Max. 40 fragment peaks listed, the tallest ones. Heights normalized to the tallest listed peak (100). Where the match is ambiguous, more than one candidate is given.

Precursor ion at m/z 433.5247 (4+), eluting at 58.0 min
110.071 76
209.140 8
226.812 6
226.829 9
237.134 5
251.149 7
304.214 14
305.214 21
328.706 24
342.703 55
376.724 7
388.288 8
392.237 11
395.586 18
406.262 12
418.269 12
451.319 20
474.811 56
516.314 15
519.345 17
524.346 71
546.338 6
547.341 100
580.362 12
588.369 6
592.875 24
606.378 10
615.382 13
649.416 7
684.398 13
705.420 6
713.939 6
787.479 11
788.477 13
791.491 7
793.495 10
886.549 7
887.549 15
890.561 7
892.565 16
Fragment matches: imm H = 110.071 | HV-CO internal = 209.140 | HV internal = 237.134 | IH internal = 251.149 | y2(2+) = 304.214 | tag ion = 305.214 | b3(2+) = 342.703 | b4(2+) = 392.237 | y7(3+) = 395.586 | a1 = 406.262 | y4(2+) = 418.269 | y1 = 451.319 | y5(2+) = 474.811 | a2 = 519.345 | y6(2+) = 524.346 | b2 = 547.341 | y7(2+) = 592.875 | y8(2+) = 649.416 | b3 = 684.398 | y3-NH3 = 705.420
Peptide candidates: {"(+304.21)-EIHVLLDRK(+304.21)": "99%"}
PTMs: a TMTpro tag on the N-terminus and a TMTpro tag on K9; Precursor error: -0.2 ppm; Protein: Efflux transporter (nolG, Q6MIU0); Position in protein: 183-191; Species: Bdellovibrio bacteriovorus

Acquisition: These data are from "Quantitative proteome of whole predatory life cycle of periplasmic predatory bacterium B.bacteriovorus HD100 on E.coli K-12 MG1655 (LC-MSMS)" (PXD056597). The sample material stems from Bdellovibrio bacteriovorus HD100. Enzyme: trypsin. These spectra were measured on Orbitrap Fusion Lumos.